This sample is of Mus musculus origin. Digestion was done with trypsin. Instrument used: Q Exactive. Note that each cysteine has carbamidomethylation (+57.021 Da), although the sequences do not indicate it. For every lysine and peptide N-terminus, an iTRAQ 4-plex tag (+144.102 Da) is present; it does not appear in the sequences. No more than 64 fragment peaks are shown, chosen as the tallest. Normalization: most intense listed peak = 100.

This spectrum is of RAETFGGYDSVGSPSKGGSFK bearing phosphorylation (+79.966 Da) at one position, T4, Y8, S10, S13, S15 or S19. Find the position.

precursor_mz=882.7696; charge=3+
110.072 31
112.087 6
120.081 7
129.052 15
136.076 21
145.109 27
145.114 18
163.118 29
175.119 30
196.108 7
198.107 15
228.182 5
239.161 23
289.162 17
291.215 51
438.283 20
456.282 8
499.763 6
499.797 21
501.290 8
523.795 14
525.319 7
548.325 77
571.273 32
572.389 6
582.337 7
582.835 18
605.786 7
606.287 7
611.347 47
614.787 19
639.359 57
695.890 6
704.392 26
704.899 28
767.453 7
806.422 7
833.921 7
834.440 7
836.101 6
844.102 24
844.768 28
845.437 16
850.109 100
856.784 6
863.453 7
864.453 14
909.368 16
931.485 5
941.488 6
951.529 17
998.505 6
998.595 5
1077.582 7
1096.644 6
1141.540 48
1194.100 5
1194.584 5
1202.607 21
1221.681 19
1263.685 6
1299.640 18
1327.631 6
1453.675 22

S13 is the modified position, so the peptide reads RAETFGGYDSVGS(ph)PSKGGSFK. The observation of y7^2 at 499.797, y8^2 at 548.325 and y7 at 998.595 is consistent with S13 and inconsistent with S15. b10^2 at 614.787 and b11 at 1327.631: consistent with S13, not with S10. A modification at S13 accounts for b9^2 at 571.273, b10^2 at 614.787 and b9 at 1141.540, whereas one at Y8 does not.

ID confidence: 0.98
Annotation:
- 112.087: imm(R-NH3)
- 120.081: imm(F)
- 136.076: imm(Y)
- 145.109: tag ion
- 291.215: y1
- 438.283: y2
- 456.282: y6^2
- 499.797: y7^2
- 501.290: b3
- 525.319: y3
- 548.325: y8^2
- 571.273: b9^2
- 582.337: y4
- 582.835: y9-H3PO4^2
- 605.786: b10-H2O^2
- 606.287: b10-H2O^2+i
- 611.347: y10-H3PO4^2
- 614.787: b10^2
- 639.359: y5
- 704.392: y12-H3PO4^2
- 704.899: y12-H3PO4^2+i
- 806.422: b6
- 845.437: b7-H2O
- 850.109: parent-H3PO4^3
- 863.453: b7
- 998.595: y7
- 1141.540: b9
- 1221.681: y10-H3PO4
- 1299.640: a11
- 1327.631: b11
- 1453.675: b13-H3PO4